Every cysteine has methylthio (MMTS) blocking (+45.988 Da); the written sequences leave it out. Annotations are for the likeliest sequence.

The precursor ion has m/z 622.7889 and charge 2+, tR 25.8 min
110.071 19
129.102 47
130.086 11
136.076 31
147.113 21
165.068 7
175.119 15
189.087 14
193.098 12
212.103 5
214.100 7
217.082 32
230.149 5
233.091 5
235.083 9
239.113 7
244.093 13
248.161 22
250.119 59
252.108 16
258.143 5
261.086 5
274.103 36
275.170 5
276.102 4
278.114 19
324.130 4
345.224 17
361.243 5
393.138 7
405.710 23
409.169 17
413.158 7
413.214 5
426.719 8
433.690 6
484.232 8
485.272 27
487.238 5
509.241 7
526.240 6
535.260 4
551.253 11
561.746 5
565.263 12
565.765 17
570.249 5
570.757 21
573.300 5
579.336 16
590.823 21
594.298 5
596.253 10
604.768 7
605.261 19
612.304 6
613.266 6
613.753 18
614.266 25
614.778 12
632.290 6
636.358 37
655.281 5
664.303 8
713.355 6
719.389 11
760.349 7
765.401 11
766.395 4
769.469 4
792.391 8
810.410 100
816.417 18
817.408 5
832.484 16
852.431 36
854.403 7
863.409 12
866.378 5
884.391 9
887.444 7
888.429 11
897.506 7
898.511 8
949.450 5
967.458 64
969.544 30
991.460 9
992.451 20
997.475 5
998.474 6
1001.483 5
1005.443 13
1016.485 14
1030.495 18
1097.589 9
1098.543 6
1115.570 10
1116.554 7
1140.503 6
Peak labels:
- y1 +R, 175.119
- y3 +GL, 345.224
- y5 +PH, 579.336
- y6 +G, 636.358
- y7 +E, 765.401
- y8 +S, 852.431
- y8++, 426.719
- y9 +D, 967.458
- y9++, 484.232
- y10++ +Y, 565.765
- b2 +NY, 278.114
- b3 +D, 393.138
- y9-H2O, 949.450
- b2-NH3, 261.086
- a2, 250.119
- int(SEG), 274.103
- immonium H, 110.071
- immonium Y, 136.076
Match: NYDSEGPHGLR, 99%
PTMs: none
Chemical formula: C52H77N17O19
Theoretical neutral mass: 1243.5582 Da
Mass error: +4.1 ppm
Bond coverage: 8 of 10
Organism: Rattus norvegicus
Order not fixed by the main ion series: P7-H8, G9-L10

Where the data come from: The sample comes from Rattus norvegicus. Peptides were produced with trypsin as the protease. Data were collected with HCD fragmentation on Orbitrap Exploris 480.